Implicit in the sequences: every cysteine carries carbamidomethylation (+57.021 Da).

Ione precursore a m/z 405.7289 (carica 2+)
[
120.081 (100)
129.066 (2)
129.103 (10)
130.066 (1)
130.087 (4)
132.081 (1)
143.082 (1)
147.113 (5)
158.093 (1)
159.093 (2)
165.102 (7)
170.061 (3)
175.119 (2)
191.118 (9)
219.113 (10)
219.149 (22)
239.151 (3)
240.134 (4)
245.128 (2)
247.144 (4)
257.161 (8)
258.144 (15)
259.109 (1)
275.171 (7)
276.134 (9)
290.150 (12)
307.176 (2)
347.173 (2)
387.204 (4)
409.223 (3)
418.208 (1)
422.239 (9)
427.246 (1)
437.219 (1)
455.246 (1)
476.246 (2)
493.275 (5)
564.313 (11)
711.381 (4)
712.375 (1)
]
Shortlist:
- VFAAFQK | 99%
Matched intensity: 85%
Backbone bonds with an ion: 6 of 6
Protein's organism: Proteus mirabilis
Labelled peaks: 120.081 is imm(F), 219.149 is a2, 258.144 is y2-NH3, 290.150 is internal FAA, 564.313 is y5, 129.103 is y1-H2O, 219.113 is internal FA, 422.239 is y3, 276.134 is internal FQ, 191.118 is internal FA-CO, 257.161 is y2-H2O, 275.171 is y2, 493.275 is y4, 147.113 is y1, 711.381 is y6, 247.144 is b2, 130.087 is y1-NH3, 476.246 is y4-NH3, 347.173 is internal AFQ, 437.219 is internal FAAF, 143.082 is internal AA, 418.208 is internal AAFQ

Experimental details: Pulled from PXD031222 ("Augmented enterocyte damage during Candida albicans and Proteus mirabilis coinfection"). Species in the dataset: Candida albicans and Proteus mirabilis HI4320. Pellets were bead-beaten in SDS lysis buffer; supernatants were concentrated on C4 SPE. Proteins were reduced, alkylated, acetone-precipitated and digested with trypsin/LysC. Nano-LC on a 50 cm C18 column, positive ESI, Q Exactive HF data-dependent Top15 HCD, label-free. Sample conditions: strain: HI4320; medium: KBM cell culture medium; treatment: none (unconditioned medium); time: 5 h. Enzyme: trypsin. Recorded on Q Exactive HF.